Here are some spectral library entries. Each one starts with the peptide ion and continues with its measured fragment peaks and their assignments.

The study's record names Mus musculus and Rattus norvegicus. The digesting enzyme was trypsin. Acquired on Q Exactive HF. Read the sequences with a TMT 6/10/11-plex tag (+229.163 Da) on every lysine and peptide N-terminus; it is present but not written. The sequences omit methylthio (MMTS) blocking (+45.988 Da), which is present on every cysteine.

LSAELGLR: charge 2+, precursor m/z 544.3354
{112.086, 105} [imm(R-NH3)]
{116.070, 117}
{120.080, 129}
{143.117, 128}
{158.091, 231} [y1-NH3]
{159.075, 111}
{173.127, 109}
{175.118, 500} [y1]
{188.159, 131}
{201.122, 111}
{226.096, 114}
{230.169, 1000} [intact tag]
{255.143, 178}
{315.258, 172} [a1]
{343.252, 171} [b1]
{358.226, 117}
{367.174, 175}
{376.273, 367}
{430.283, 146} [b2]
{458.304, 153} [y4]
{471.310, 150}
{473.326, 116} [a3]
{501.320, 113} [b3]
{503.263, 313}
{504.331, 202}
{516.331, 141}
{604.311, 278}
{630.363, 307} [b4]
{717.394, 165}
{740.447, 138}
{743.441, 236} [b5]
{745.416, 140} [y7]
{800.465, 255} [b6]
{913.544, 139} [b7]
{914.542, 188}
{917.549, 125}
{929.536, 141}
{931.539, 140}
{932.548, 155}
{933.545, 202}
Estimated probability: 99%

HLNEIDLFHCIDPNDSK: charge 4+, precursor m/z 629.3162
{110.071, 615} [imm(H)]
{120.080, 330} [imm(F)]
{136.075, 278}
{173.148, 73}
{175.118, 125}
{176.158, 77}
{188.159, 84}
{230.169, 1000} [intact tag]
{285.133, 76} [internal FH]
{288.201, 87}
{297.680, 171} [b3²⁺]
{339.232, 153} [a1]
{343.252, 124}
{362.201, 277} [b4²⁺]
{367.227, 492} [b1]
{376.273, 567} [y1]
{456.336, 85}
{463.305, 421} [y2]
{476.256, 217} [b6²⁺]
{480.311, 173} [b2]
{515.172, 99} [internal HCID]
{559.301, 148}
{578.331, 279} [y3]
{594.352, 124} [b3]
{621.340, 104}
{644.380, 119}
{672.383, 118}
{674.862, 103} [b9²⁺]
{675.357, 104}
{682.428, 117}
{720.409, 77}
{723.396, 208} [b4]
{749.359, 92} [b10²⁺]
{772.397, 95} [y5-NH3]
{789.424, 113} [y5]
{818.405, 128}
{863.414, 272} [b12²⁺]
{951.505, 147} [b6]
{1064.590, 77} [b7]
{1211.656, 117} [b8]
Estimated probability: 99%

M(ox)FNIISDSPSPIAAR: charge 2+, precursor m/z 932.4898
{120.080, 90} [imm(F)]
{136.075, 89}
{158.091, 21} [y1-NH3]
{167.080, 20}
{175.118, 75} [y1]
{183.148, 111}
{185.091, 41}
{188.158, 52}
{204.132, 21}
{211.143, 49}
{230.169, 328} [intact tag]
{262.116, 38}
{282.180, 20}
{285.211, 52}
{291.164, 39}
{313.205, 69}
{377.203, 43} [b1]
{393.231, 60}
{406.262, 85}
{460.273, 47} [b2-CH4SO]
{464.268, 55}
{527.327, 19} [y5]
{574.315, 138} [b3-CH4SO]
{638.314, 39} [b3]
{659.403, 46}
{687.400, 76} [b4-CH4SO]
{711.410, 23} [y7]
{798.441, 219} [y8]
{800.482, 57} [b5-CH4SO]
{853.443, 38}
{892.482, 41}
{900.491, 1000} [prec-CH4SO²⁺]
{1000.503, 50} [y10]
{1002.543, 92} [b7-CH4SO]
{1016.511, 46}
{1066.540, 23} [b7]
{1113.583, 47} [y11]
{1460.704, 18}
{1488.776, 20}
{1643.852, 48}
Estimated probability: 99%

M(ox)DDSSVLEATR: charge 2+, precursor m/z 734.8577
{158.092, 33} [y1-NH3]
{173.091, 11}
{175.118, 100} [y1]
{186.152, 14}
{188.159, 14}
{230.169, 147} [intact tag]
{243.132, 27}
{256.128, 11}
{259.138, 33} [y2-NH3]
{276.166, 11} [y2]
{287.190, 16}
{330.174, 11} [y3-NH3]
{347.203, 66} [y3]
{356.211, 11}
{374.221, 37}
{376.273, 12}
{428.232, 43} [b2-CH4SO]
{445.257, 10}
{530.346, 30}
{543.258, 98} [b3-CH4SO]
{607.254, 10} [b3]
{630.291, 37} [b4-CH4SO]
{689.327, 31}
{693.854, 16}
{699.311, 14}
{702.360, 68}
{702.858, 1000} [prec-CH4SO²⁺]
{716.414, 11}
{717.321, 47} [b5-CH4SO]
{726.356, 13}
{727.846, 12}
{816.393, 10} [b6-CH4SO]
{862.460, 66} [y8]
{939.502, 10}
{977.478, 15} [y9]
{1058.519, 13} [b8-CH4SO]
{1175.550, 12} [b9-H2O]
{1197.403, 10}
{1247.589, 14}
{1250.589, 13}
Estimated probability: 99%

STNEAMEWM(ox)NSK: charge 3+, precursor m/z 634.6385
{120.080, 60}
{121.064, 94}
{132.080, 137}
{136.075, 254}
{159.091, 708} [imm(W)]
{170.059, 84}
{175.118, 119}
{176.159, 71}
{188.159, 107}
{230.169, 922} [intact tag]
{253.095, 88}
{262.084, 72} [internal M(ox)N]
{289.205, 60} [a1]
{307.113, 61}
{315.258, 65}
{317.200, 86} [b1]
{331.216, 64}
{343.252, 71}
{366.688, 60}
{376.273, 481} [y1]
{418.247, 84} [b2]
{463.304, 277} [y2]
{504.294, 115} [a3]
{504.331, 143}
{532.289, 215} [b3]
{560.319, 172} [y3-NH3]
{571.289, 64}
{577.347, 557} [y3]
{602.339, 65}
{602.837, 79}
{603.336, 1000}
{660.383, 200} [y4-CH4SO]
{661.331, 592} [b4]
{704.373, 79} [a5]
{724.382, 113} [y4]
{732.368, 620} [b5]
{846.462, 75} [y5-CH4SO]
{863.407, 253} [b6]
{964.453, 60} [a7]
{992.448, 514} [b7]
Estimated probability: 99%